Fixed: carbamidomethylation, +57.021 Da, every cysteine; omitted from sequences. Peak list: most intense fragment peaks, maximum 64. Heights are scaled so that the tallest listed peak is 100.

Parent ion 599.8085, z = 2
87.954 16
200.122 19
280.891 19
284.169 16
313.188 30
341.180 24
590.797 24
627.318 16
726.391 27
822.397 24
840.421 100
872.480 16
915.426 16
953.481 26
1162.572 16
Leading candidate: SGTINVDIDHK [60%]
Observed mass: 1197.602 Da
Annotation: y2 = 284.169 | b4-H2O = 341.180 | prec-H2O^2+ = 590.797 | y5 = 627.318 | y6 = 726.391 | y7-H2O = 822.397 | y7 = 840.421 | b9 = 915.426

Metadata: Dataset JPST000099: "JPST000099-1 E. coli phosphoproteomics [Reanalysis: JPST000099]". Derived from Escherichia coli. Recorded for this sample: extract: phosphopeptide enrichment. Proteolysis was carried out with trypsin. Instrument | TripleTOF 5600.